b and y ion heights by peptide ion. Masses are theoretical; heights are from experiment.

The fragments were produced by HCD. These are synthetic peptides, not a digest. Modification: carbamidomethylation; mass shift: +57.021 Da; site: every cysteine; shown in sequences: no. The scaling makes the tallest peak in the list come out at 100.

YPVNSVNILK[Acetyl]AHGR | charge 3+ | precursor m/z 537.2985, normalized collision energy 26
{185.103, 2} [y3++]
{220.622, 4} [y4++]
{232.140, 11} [y2]
{261.123, 22} [b2]
{305.675, 16} [y5++]
{360.192, 9} [b3]
{362.217, 18} [y6++]
{369.199, 20} [y3]
{418.759, 4} [y7++]
{440.236, 56} [y4]
{475.780, 13} [y8++]
{525.314, 9} [y9++]
{561.267, 7} [b5]
{568.830, 27} [y10++]
{585.830, 4} [b10++]
{610.342, 73} [y5]
{625.852, 89} [y11++]
{660.335, 4} [b6]
{675.386, 100} [y12++]
{689.878, 2} [b12++]
{723.426, 40} [y6]
{723.912, 62} [y13++]
{774.378, 33} [b7]
{836.510, 7} [y7]
{887.462, 27} [b8]
{950.553, 16} [y8]
{1000.546, 9} [b9]

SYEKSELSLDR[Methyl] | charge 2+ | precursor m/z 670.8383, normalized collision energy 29
{189.135, 16} [y1]
{251.103, 26} [b2]
{304.162, 4} [y2]
{380.145, 12} [b3]
{417.246, 5} [y3]
{481.269, 37} [y8++]
{504.278, 19} [y4]
{508.240, 4} [b4]
{545.791, 29} [y9++]
{595.272, 8} [b5]
{617.362, 21} [y5]
{627.322, 10} [y10++]
{724.315, 5} [b6]
{746.404, 25} [y6]
{833.436, 100} [y7]
{837.399, 4} [b7]
{961.531, 29} [y8]
{1090.574, 22} [y9]
{1152.542, 6} [b10]

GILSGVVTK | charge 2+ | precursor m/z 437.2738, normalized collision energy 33
{147.113, 12} [y1]
{171.113, 35} [b2]
{248.160, 47} [y2]
{284.197, 5} [b3]
{347.229, 34} [y3]
{352.221, 2} [y7++]
{371.229, 2} [b4]
{446.297, 5} [y4]
{503.319, 33} [y5]
{590.351, 100} [y6]
{703.435, 87} [y7]

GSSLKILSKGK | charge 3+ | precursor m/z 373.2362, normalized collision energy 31
{145.061, 34} [b2]
{147.113, 10} [y1]
{204.134, 55} [y2]
{210.134, 6} [y4++]
{232.093, 2} [b3]
{266.676, 8} [y5++]
{323.218, 5} [y6++]
{332.229, 26} [y3]
{345.177, 10} [b4]
{387.266, 65} [y7++]
{419.261, 100} [y4]
{443.808, 34} [y8++]
{473.272, 3} [b5]
{487.324, 71} [y9++]
{530.840, 10} [y10++]
{532.345, 82} [y5]
{586.356, 21} [b6]
{645.429, 74} [y6]
{699.440, 2} [b7]
{773.524, 24} [y7]

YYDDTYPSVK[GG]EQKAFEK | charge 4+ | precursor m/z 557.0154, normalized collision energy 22
{327.134, 4} [b2]
{375.711, 1} [y6++]
{442.161, 1} [b3]
{468.921, 46} [y11+++]
{523.275, 2} [y12+++]
{557.188, 1} [b4]
{561.301, 3} [y8++]
{610.835, 3} [y9++]
{633.643, 4} [y15+++]
{654.351, 11} [y10++]
{658.235, 25} [b5]
{687.997, 4} [y16+++]
{702.878, 100} [y11++]
{784.409, 4} [y12++]
{821.299, 5} [b6]
{834.933, 2} [y13++]
{892.447, 1} [y14++]

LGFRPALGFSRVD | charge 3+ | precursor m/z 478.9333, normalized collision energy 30
{171.113, 6} [b2]
{312.161, 2} [y5++]
{321.690, 3} [b6++]
{389.214, 1} [y3]
{474.282, 2} [b4]
{476.246, 17} [y4]
{481.259, 1} [y9++]
{559.309, 3} [y10++]
{623.315, 8} [y5]
{632.844, 24} [y11++]
{642.372, 21} [b6]
{661.354, 100} [y12++]
{680.336, 29} [y6]
{755.456, 3} [b7]
{793.420, 2} [y7]
{812.478, 6} [b8]
{961.510, 5} [y9]

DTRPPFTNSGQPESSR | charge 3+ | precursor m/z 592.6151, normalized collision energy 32
{175.119, 2} [y1]
{217.082, 2} [b2]
{262.151, 2} [y2]
{288.143, 28} [y5++]
{349.183, 11} [y3]
{373.183, 15} [b3]
{408.206, 2} [b7++]
{465.227, 2} [b8++]
{470.236, 4} [b4]
{478.226, 9} [y4]
{508.743, 6} [b9++]
{537.254, 5} [b10++]
{575.278, 100} [y5]
{601.283, 4} [b11++]
{702.331, 3} [y13++]
{703.337, 6} [y6]
{714.357, 15} [b6]
{760.358, 13} [y7]
{780.382, 1} [y14++]
{815.405, 11} [b7]
{847.390, 8} [y8]
{929.448, 9} [b8]
{961.433, 4} [y9]
{1016.480, 3} [b9]
{1073.501, 8} [b10]
{1201.560, 7} [b11]

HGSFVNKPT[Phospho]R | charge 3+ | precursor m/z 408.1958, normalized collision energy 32
{175.119, 33} [y1]
{195.088, 39} [b2]
{227.096, 3} [y3++]
{282.120, 25} [b3]
{429.188, 100} [b4]
{528.257, 49} [b5]
{642.299, 13} [b6]
{695.324, 3} [y5]